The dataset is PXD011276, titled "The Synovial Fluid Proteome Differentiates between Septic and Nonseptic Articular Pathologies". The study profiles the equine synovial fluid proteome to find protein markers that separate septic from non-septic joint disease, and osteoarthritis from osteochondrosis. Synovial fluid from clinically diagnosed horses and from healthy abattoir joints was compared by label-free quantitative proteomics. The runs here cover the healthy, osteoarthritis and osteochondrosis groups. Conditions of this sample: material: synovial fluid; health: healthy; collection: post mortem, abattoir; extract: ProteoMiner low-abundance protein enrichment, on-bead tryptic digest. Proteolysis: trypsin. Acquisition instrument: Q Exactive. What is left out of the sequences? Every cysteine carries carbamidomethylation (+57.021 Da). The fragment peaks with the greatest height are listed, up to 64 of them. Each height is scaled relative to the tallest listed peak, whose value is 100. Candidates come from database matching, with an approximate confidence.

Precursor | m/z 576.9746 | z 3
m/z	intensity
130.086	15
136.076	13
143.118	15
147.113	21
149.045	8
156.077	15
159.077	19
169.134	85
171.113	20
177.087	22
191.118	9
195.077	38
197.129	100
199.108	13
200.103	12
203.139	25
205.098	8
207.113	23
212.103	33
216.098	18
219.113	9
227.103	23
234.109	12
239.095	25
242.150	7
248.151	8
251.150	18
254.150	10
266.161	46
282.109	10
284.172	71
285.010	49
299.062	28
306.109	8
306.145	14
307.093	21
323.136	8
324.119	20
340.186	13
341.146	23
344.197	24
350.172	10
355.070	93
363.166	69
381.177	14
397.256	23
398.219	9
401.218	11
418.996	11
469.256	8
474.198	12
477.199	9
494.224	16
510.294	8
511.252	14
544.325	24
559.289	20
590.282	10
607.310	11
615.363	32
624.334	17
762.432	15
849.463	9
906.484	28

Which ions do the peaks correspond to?
147.11 y1+, 284.17 y2+, 397.26 y3+, 544.33 y4+, 615.36 y5+, 762.43 y6+, 849.46 y7+, 906.48 y8+, 212.10 b2+, 341.15 b3+, 511.25 b5+, 624.33 b6+, 130.09 y1-NH3+, 266.16 y2-H2O+, 195.08 b2-NH3+, 323.14 b3-H2O+, 324.12 b3-NH3+, 494.22 b5-NH3+, 607.31 b6-NH3+, 242.15 internal GLA, 306.15 internal SFA, 340.19 internal PEL, 363.17 internal GSFA, 398.22 internal FIH, 469.26 internal AFIH, 510.29 internal PELGL

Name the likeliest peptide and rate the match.
NPELGLAQGSFAFIHK [near certain]

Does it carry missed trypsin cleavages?
None.

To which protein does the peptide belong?
Serpin family A member 10 (SERPINA10, A0A5F5Q4D2), residues 187 to 202.

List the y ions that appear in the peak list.
y1, y2, y3, y4, y5, y6, y7 and y8.

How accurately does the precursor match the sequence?
A theoretical m/z of 576.9738 puts the error at +1.4 ppm.